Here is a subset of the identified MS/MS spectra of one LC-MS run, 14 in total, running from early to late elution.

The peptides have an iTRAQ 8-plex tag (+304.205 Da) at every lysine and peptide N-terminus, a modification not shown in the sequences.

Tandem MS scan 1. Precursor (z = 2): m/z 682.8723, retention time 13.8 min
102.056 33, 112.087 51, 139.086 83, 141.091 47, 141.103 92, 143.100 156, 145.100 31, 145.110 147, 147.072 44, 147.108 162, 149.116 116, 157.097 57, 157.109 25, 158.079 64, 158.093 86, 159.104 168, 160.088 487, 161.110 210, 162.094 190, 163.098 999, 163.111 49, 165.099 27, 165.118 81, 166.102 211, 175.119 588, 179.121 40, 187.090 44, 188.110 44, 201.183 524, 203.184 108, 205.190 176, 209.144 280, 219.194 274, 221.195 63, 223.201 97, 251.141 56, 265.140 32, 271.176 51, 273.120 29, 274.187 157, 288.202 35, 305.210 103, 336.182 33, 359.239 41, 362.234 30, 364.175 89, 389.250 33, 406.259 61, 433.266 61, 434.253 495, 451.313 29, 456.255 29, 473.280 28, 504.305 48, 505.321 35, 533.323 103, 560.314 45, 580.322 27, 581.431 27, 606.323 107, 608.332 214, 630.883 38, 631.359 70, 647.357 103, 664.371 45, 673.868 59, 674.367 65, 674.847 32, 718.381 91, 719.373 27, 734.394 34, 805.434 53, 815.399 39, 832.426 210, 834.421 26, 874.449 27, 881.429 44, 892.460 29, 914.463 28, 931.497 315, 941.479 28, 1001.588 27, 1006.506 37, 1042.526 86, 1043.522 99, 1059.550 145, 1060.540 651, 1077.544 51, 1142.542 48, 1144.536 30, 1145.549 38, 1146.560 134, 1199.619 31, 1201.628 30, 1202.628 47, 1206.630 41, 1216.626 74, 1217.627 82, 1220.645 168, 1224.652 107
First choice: EVNSASNALR - 99%
Fragment ions:
102.056 → immonium E
112.087 → immonium R-NH3
157.109 → y1-H2O
158.093 → y1-NH3
175.119 → y1
271.176 → y2-NH3
273.120 → NSA internal
288.202 → y2
305.210 → whole tag
359.239 → y3
406.259 → a1
434.253 → b1
456.255 → y4-NH3
473.280 → y4
505.321 → a2
533.323 → b2
560.314 → y5
631.359 → y6
647.357 → b3
673.868 → prec-H2O 2+
674.367 → prec-NH3 2+
718.381 → y7
734.394 → b4
805.434 → b5
815.399 → y8-NH3
832.426 → y8
874.449 → b6-H2O
892.460 → b6
914.463 → y9-NH3
931.497 → y9
1006.506 → b7
1059.550 → b8-H2O
1077.544 → b8

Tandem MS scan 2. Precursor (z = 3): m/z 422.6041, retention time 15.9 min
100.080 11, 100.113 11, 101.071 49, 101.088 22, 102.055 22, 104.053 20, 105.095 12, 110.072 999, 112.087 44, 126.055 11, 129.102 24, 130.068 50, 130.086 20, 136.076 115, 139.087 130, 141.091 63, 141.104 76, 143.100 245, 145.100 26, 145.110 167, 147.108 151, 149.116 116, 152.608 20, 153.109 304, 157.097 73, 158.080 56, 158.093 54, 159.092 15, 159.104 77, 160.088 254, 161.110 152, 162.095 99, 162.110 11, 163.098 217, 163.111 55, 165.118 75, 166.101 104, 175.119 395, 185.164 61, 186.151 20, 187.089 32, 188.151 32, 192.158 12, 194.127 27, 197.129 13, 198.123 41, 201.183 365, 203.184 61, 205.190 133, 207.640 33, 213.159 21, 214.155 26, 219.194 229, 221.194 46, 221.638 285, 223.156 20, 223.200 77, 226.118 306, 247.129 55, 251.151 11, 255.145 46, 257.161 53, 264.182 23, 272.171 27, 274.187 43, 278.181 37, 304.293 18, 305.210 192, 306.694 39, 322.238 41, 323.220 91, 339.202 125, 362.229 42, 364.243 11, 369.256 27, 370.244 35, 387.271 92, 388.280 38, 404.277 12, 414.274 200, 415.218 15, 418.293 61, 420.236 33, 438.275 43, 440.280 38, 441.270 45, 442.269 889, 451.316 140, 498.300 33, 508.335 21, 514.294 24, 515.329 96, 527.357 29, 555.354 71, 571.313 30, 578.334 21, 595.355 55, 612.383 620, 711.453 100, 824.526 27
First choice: HIVPQIVR - 99%
Fragment ions:
101.071 → immonium Q
110.072 → immonium H
112.087 → immonium R-NH3
158.093 → y1-NH3
175.119 → y1
185.164 → IV-CO internal
197.129 → VP internal
198.123 → PQ-CO internal
213.159 → IV internal
221.638 → b1 2+
226.118 → PQ internal
257.161 → y2-NH3
274.187 → y2
278.181 → b2 2+
305.210 → whole tag
306.694 → y5 2+
339.202 → PQI internal
370.244 → y3-NH3
387.271 → y3
414.274 → a1
442.269 → b1
498.300 → y4-NH3
515.329 → y4
527.357 → a2
555.354 → b2
595.355 → y5-NH3
612.383 → y5
711.453 → y6
824.526 → y7

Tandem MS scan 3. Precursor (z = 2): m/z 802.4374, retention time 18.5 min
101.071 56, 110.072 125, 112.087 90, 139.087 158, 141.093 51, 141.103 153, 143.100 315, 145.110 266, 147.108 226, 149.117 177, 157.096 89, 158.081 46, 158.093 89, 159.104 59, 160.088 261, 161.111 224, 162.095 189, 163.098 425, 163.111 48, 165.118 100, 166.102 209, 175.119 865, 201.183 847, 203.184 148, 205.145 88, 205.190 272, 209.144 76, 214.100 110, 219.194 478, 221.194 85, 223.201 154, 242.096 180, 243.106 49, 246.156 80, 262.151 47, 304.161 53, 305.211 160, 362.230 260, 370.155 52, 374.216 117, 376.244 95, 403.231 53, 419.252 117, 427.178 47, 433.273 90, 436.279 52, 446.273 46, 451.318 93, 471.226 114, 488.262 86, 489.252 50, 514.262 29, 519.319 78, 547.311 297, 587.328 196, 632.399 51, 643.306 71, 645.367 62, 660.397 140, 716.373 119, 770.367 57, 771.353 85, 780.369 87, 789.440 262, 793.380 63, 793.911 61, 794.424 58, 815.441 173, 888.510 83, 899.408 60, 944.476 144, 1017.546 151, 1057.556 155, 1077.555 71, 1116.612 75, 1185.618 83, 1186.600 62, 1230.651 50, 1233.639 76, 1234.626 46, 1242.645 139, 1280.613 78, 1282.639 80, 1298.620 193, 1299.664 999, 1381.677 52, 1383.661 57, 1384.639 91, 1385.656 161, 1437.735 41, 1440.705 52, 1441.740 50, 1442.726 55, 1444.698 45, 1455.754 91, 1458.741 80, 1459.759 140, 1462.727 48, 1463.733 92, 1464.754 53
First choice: GGQLEVEVNQAR - 99%
Fragment ions:
101.071 → immonium Q
112.087 → immonium R-NH3
158.093 → y1-NH3
175.119 → y1
246.156 → y2
305.211 → whole tag
362.230 → b1
374.216 → y3
419.252 → b2
471.226 → y4-NH3
488.262 → y4
519.319 → a3
547.311 → b3
587.328 → y5
632.399 → a4
660.397 → b4
716.373 → y6
789.440 → b5
793.911 → prec-NH3 2+
815.441 → y7
888.510 → b6
944.476 → y8
1017.546 → b7
1057.556 → y9
1116.612 → b8
1185.618 → y10
1230.651 → b9
1242.645 → y11

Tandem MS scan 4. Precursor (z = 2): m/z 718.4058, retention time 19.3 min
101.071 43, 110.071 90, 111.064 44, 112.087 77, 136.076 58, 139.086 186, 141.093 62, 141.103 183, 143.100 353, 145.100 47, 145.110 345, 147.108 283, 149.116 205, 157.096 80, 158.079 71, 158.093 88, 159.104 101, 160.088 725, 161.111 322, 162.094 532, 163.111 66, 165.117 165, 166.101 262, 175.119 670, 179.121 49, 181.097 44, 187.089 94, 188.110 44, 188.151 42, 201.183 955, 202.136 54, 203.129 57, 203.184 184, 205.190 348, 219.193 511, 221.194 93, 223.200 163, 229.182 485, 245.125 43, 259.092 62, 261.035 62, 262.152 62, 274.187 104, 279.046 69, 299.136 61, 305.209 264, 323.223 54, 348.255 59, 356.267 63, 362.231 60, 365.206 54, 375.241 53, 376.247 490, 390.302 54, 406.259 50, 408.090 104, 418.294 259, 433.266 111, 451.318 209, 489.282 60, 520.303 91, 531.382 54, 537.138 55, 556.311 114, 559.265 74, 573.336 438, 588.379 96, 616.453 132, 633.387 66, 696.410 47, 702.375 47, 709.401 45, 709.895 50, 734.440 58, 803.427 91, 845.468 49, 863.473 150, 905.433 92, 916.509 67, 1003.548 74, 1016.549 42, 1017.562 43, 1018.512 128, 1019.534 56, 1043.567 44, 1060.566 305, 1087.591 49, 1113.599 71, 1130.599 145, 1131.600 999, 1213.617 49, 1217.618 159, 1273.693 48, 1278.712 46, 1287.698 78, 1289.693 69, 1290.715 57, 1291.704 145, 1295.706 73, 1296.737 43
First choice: AGSLTEPTLSR - 99%
Fragment ions:
112.087 → immonium R-NH3
158.093 → y1-NH3
175.119 → y1
245.125 → y2-NH3
262.152 → y2
348.255 → a1
375.241 → y3
376.247 → b1
433.266 → b2
520.303 → b3
556.311 → y5-NH3
573.336 → y5
633.387 → b4
702.375 → y6
709.401 → prec-H2O 2+
709.895 → prec-NH3 2+
734.440 → b5
803.427 → y7
845.468 → b6-H2O
863.473 → b6
916.509 → y8
1003.548 → y9
1043.567 → b8-H2O
1060.566 → y10

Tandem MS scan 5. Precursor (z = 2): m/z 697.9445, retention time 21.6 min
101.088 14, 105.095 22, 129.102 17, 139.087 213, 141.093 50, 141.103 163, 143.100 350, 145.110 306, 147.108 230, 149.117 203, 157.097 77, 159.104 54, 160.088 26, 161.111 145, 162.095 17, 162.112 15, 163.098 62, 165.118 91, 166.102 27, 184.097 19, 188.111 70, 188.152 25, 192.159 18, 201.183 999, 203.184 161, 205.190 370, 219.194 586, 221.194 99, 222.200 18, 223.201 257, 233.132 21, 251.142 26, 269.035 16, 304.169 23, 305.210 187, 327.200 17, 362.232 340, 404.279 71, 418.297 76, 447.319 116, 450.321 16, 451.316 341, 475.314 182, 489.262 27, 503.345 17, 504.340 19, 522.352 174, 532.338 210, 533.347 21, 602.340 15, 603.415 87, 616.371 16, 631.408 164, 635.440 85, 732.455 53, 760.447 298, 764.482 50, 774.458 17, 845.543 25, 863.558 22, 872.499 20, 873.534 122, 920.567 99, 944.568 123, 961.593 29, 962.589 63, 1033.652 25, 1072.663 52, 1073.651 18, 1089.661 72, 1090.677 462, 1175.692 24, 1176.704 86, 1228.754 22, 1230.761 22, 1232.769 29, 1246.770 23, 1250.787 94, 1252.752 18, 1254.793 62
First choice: GLGVEIAK - 99%
Fragment ions:
305.210 → whole tag
362.232 → b1
447.319 → a2
451.316 → y1
475.314 → b2
504.340 → a3
522.352 → y2
532.338 → b3
603.415 → a4
631.408 → b4
635.440 → y3
732.455 → a5
760.447 → b5
764.482 → y4
845.543 → y5-H2O
863.558 → y5
873.534 → b6
920.567 → y6
944.568 → b7
1033.652 → y7

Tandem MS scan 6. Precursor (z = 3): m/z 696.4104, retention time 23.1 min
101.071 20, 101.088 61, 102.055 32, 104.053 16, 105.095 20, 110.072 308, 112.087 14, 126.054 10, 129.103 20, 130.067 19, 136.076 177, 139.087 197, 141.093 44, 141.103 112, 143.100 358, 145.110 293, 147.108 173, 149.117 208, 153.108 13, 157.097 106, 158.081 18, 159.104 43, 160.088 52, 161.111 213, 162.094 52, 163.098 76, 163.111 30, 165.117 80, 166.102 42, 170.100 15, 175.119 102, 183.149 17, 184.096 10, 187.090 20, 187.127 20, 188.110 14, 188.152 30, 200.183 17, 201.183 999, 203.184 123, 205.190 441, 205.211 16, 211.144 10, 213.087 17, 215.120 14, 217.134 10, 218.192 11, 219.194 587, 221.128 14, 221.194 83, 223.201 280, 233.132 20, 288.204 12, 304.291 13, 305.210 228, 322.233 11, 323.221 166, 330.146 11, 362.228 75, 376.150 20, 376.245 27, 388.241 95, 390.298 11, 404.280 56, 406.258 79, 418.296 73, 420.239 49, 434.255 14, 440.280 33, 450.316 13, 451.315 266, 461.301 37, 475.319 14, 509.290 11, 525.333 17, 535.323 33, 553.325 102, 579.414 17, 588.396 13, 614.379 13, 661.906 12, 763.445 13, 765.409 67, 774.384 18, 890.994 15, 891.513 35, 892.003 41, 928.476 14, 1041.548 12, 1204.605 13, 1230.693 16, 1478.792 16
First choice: TFPDYLYKK - 90%
Fragment ions:
136.076 → immonium Y
305.210 → whole tag
406.258 → b1
451.315 → y1
525.333 → a2
535.323 → b2-H2O
553.325 → b2
661.906 → y5 2+
765.409 → b4
928.476 → b5
1041.548 → b6
1204.605 → b7

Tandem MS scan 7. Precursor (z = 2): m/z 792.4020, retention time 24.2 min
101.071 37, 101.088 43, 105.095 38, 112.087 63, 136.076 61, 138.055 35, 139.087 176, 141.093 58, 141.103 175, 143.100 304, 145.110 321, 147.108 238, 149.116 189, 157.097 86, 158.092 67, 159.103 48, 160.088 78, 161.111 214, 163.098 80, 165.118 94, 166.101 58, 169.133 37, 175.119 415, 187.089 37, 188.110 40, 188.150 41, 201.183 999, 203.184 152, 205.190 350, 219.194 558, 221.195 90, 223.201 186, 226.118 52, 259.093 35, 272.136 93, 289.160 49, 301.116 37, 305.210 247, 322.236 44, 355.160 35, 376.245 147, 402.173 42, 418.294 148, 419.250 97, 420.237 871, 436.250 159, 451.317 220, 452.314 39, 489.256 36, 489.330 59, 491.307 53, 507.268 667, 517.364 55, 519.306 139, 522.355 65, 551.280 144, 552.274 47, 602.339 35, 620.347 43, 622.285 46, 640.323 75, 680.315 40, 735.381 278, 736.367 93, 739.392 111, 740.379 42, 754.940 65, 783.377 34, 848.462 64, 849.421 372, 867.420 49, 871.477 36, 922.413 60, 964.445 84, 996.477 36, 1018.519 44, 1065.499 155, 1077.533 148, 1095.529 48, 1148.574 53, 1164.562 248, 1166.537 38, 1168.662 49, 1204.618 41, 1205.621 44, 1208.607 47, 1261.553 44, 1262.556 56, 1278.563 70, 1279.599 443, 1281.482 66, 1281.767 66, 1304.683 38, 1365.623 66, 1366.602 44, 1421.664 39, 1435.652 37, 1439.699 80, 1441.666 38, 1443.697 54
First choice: DVTDINDAFNR - 99%
Fragment ions:
112.087 → immonium R-NH3
158.092 → y1-NH3
175.119 → y1
272.136 → y2-NH3
289.160 → y2
301.116 → NDA internal
305.210 → whole tag
420.237 → b1
489.256 → y4-H2O
491.307 → a2
507.268 → y4
519.306 → b2
602.339 → b3-H2O
620.347 → b3
622.285 → y5
735.381 → b4
848.462 → b5
849.421 → y7
964.445 → y8
1065.499 → y9
1077.533 → b7
1148.574 → b8
1164.562 → y10

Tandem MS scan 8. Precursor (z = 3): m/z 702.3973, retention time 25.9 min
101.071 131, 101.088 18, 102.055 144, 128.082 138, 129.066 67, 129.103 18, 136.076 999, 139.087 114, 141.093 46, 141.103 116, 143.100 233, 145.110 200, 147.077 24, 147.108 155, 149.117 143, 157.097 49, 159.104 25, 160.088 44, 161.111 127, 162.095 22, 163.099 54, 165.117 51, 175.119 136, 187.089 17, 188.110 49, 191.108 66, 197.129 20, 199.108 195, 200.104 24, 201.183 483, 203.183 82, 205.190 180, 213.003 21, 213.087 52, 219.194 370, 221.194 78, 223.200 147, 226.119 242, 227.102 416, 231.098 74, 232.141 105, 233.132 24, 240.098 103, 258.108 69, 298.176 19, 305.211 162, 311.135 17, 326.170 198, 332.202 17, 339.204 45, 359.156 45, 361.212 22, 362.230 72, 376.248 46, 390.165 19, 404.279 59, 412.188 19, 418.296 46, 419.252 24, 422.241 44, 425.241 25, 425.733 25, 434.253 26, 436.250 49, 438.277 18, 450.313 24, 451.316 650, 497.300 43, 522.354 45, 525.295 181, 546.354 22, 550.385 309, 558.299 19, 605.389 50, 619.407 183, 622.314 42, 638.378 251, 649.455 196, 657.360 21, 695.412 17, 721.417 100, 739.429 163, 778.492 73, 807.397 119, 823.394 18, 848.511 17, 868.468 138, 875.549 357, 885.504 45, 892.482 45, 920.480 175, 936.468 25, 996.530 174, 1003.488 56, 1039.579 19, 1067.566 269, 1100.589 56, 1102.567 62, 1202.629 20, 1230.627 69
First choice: GYLTEQAYPEVVK - 99%
Fragment ions:
101.071 → immonium Q
102.055 → immonium E
136.076 → immonium Y
305.211 → whole tag
326.170 → PEV internal
359.156 → TEQ internal
362.230 → b1
390.165 → YPE internal
425.241 → PEVV internal
438.277 → y5 2+
451.316 → y1
497.300 → a2
525.295 → b2
550.385 → y2
638.378 → b3
649.455 → y3
721.417 → b4-H2O
739.429 → b4
778.492 → y4
868.468 → b5
875.549 → y5
996.530 → b6
1067.566 → b7
1202.629 → a8
1230.627 → b8
Likely co-fragmented peptide: MADAGGLPQLTQPAK, 3+, precursor 702.73. Ions: y2 522.354, y3 619.407, b3 622.314, b6 807.397, y5 848.511, b7 920.480

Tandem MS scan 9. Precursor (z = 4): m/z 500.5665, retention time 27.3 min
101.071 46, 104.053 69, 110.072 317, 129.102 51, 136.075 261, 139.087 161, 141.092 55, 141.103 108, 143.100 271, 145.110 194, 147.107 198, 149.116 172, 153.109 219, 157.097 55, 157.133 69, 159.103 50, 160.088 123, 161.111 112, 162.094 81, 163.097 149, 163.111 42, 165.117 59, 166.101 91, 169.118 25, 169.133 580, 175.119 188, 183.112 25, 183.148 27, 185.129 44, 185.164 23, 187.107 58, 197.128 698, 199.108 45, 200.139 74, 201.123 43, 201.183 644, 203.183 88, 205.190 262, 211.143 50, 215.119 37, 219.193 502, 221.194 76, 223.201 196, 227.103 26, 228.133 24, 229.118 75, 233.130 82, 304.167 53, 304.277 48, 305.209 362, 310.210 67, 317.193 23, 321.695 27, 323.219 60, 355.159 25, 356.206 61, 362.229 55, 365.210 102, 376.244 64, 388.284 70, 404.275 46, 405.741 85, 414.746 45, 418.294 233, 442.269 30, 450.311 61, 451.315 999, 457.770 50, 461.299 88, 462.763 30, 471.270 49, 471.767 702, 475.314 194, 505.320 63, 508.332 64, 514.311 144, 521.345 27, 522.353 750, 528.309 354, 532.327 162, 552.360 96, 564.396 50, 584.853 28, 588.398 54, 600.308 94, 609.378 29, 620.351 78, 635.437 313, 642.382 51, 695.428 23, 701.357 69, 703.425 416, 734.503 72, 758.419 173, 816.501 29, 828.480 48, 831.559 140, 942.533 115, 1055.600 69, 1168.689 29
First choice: LSHSVNIIPVIAK - 99%
Fragment ions:
110.072 → immonium H
305.209 → whole tag
310.210 → IPV internal
321.695 → b3 2+
356.206 → b4-H2O 2+
365.210 → b4 2+
405.741 → b5-H2O 2+
414.746 → b5 2+
418.294 → b1
451.315 → y1
462.763 → b6-H2O 2+
471.767 → b6 2+
505.320 → b2
522.353 → y2
528.309 → b7 2+
584.853 → b8 2+
635.437 → y3
642.382 → b3
734.503 → y4
828.480 → b5
831.559 → y5
942.533 → b6
1055.600 → b7
1168.689 → b8

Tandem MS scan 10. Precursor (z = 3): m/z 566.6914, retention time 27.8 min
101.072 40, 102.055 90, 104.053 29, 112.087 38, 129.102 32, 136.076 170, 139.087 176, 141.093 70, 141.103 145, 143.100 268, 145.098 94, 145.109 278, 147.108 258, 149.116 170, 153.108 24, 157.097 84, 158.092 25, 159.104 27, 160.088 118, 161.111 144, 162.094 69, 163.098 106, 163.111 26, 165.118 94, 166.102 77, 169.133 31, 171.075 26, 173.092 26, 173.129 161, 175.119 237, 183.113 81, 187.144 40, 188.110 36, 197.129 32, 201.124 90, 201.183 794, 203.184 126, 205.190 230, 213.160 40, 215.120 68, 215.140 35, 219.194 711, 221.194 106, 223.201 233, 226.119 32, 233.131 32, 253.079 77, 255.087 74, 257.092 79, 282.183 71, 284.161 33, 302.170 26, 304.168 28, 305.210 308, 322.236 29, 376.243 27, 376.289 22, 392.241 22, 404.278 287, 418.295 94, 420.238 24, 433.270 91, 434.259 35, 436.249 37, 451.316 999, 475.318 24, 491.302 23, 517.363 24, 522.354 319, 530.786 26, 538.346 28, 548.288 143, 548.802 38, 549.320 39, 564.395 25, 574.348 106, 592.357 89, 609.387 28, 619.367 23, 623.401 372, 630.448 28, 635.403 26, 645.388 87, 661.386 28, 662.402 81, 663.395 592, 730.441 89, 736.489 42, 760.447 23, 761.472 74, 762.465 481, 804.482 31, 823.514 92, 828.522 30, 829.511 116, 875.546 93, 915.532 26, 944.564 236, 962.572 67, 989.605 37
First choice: VSTAVLSITAK - 99%
Fragment ions:
284.161 → SIT-H2O internal
302.170 → SIT internal
305.210 → whole tag
376.289 → a1
404.278 → b1
451.316 → y1
522.354 → y2
574.348 → b3-H2O
592.357 → b3
623.401 → y3
635.403 → a4
645.388 → b4-H2O
663.395 → b4
736.489 → y4
762.465 → b5
823.514 → y5
875.546 → b6
944.564 → b7-H2O
962.572 → b7

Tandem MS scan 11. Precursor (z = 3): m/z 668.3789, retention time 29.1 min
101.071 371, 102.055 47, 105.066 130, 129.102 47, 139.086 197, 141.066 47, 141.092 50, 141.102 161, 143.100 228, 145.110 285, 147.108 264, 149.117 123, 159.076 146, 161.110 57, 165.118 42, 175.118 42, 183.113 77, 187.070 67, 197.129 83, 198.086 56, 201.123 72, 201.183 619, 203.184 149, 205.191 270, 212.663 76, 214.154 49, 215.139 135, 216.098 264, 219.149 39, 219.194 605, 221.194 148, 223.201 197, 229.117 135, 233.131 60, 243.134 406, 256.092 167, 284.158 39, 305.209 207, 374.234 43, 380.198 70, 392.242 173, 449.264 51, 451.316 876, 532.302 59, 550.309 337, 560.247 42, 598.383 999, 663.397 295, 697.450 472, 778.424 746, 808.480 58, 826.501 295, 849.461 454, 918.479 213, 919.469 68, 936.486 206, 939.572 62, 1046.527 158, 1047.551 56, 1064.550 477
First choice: SGTLDASQLEVFK - 99%
Fragment ions:
101.071 → immonium Q
102.055 → immonium E
141.066 → GT-H2O internal
159.076 → GT internal
187.070 → DA internal
197.129 → TL-H2O internal
198.086 → SQ-H2O internal
201.123 → LD-CO internal
215.139 → TL internal
216.098 → SQ internal
229.117 → LD internal
243.134 → LE internal
305.209 → whole tag
392.242 → b1
449.264 → b2
451.316 → y1
532.302 → b3-H2O
550.309 → b3
598.383 → y2
663.397 → b4
697.450 → y3
778.424 → b5
808.480 → y4-H2O
826.501 → y4
849.461 → b6
918.479 → b7-H2O
936.486 → b7
939.572 → y5
1046.527 → b8-H2O
1064.550 → b8

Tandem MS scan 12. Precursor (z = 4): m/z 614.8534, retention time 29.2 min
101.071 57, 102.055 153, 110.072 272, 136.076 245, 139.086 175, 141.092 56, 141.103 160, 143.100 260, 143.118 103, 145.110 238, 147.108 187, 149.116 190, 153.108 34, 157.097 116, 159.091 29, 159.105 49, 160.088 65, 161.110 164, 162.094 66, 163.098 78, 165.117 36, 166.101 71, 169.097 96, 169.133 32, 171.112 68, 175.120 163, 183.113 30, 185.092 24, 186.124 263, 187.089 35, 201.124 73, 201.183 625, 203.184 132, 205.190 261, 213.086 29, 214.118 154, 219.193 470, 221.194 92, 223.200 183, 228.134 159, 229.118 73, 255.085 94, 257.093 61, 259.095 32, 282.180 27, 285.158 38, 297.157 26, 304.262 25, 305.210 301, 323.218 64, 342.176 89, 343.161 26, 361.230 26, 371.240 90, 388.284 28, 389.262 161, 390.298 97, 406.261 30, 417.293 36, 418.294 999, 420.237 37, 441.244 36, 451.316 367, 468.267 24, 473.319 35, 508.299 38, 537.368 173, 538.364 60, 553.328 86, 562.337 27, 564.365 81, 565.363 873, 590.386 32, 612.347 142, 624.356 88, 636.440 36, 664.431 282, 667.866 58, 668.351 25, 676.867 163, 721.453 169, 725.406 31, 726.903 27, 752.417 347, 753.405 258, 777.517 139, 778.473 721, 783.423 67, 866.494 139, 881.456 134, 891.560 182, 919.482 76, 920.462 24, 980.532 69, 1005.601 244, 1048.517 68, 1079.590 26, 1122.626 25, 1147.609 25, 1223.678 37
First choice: LFVGGLNVETTEDGLRK - 99%
Fragment ions:
102.055 → immonium E
214.118 → VGG internal
228.134 → GGL internal
305.210 → whole tag
342.176 → GGLN internal
343.161 → NVE internal
389.262 → y4 2+
390.298 → a1
418.294 → b1
451.316 → y1
537.368 → a2
565.363 → b2
590.386 → y2-NH3
612.347 → y8 2+
636.440 → a3
664.431 → b3
667.866 → y9-H2O 2+
668.351 → y9-NH3 2+
676.867 → y9 2+
721.453 → b4
777.517 → y4
778.473 → b5
783.423 → y11 2+
891.560 → b6
1005.601 → b7
1122.626 → y7
1223.678 → y8

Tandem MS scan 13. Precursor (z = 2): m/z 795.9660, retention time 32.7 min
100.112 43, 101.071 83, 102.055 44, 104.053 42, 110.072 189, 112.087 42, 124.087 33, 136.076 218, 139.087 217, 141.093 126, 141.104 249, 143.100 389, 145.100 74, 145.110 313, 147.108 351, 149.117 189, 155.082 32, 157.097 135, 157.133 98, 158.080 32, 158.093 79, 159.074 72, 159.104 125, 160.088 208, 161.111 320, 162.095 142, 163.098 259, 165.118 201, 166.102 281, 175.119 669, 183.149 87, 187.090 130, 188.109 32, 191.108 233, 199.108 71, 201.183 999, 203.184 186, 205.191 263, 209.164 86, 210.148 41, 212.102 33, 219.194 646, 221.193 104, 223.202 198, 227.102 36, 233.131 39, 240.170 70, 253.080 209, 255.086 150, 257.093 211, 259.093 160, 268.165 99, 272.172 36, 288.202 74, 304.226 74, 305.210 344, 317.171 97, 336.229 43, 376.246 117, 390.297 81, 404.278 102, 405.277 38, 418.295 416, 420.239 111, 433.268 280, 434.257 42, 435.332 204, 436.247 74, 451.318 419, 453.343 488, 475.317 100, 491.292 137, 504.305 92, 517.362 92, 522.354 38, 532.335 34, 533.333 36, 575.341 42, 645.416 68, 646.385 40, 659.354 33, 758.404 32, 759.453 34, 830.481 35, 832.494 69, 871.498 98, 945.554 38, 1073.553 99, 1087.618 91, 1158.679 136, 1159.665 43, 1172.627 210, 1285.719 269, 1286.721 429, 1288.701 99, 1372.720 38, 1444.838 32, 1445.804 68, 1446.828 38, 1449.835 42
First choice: QAAALAMQTILR - 99%
Fragment ions:
101.071 → immonium Q
104.053 → immonium M
112.087 → immonium R-NH3
158.093 → y1-NH3
175.119 → y1
288.202 → y2
305.210 → whole tag
405.277 → a1
433.268 → b1
504.305 → b2
575.341 → b3
646.385 → b4
759.453 → b5
945.554 → y8
1087.618 → y10
1158.679 → y11
1172.627 → b9-H2O
1285.719 → b10-H2O
1286.721 → b10-NH3

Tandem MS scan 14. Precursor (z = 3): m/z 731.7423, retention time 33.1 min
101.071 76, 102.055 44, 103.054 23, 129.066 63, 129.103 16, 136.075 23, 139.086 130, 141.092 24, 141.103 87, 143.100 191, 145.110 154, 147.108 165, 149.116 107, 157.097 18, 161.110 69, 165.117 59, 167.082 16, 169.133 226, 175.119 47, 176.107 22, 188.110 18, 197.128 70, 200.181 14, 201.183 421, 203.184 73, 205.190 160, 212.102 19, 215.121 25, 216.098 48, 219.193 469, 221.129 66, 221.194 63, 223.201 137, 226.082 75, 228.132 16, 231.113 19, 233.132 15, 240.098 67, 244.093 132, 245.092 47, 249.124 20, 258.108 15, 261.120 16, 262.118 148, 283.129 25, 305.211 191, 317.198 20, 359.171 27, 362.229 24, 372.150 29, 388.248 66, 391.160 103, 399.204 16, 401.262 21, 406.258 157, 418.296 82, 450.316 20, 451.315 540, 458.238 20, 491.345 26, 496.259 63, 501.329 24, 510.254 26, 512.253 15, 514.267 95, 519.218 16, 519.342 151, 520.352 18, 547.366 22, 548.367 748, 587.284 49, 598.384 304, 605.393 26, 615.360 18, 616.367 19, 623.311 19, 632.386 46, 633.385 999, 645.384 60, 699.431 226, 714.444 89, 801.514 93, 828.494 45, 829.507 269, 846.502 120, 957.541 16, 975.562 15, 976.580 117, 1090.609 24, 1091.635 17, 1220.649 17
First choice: TLNPVFNEQFTFK - 99%
Fragment ions:
101.071 → immonium Q
102.055 → immonium E
305.211 → whole tag
372.150 → NEQ internal
391.160 → FNE internal
406.258 → b1
451.315 → y1
458.238 → NPVF internal
491.345 → a2
501.329 → b2-H2O
519.218 → FNEQ internal
519.342 → b2
598.384 → y2
605.393 → a3
616.367 → b3-NH3
633.385 → b3
699.431 → y3
801.514 → a5
828.494 → y4-H2O
829.507 → b5
846.502 → y4
957.541 → y5-NH3
976.580 → b6
1090.609 → b7

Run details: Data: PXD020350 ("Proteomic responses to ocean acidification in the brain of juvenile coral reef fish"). Sample organism: Acanthochromis polyacanthus. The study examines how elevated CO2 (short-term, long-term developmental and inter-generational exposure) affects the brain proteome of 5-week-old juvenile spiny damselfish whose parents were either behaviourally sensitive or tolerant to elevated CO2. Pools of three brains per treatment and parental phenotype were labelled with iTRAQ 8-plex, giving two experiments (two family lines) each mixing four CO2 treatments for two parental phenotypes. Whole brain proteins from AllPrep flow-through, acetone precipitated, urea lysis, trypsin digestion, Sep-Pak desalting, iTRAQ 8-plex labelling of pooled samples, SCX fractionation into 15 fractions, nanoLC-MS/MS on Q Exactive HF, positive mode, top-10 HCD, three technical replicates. Conditions of this sample: material: whole brain; time: juvenile, 5 weeks old; extract: protein, tryptic peptides, SCX fractionated; mixed channels: control and elevated CO2 (short-term, long-term, inter-generational) for sensitive and tolerant parental phenotypes. The peptides result from digestion with trypsin. Mass spectrometer: Q Exactive HF.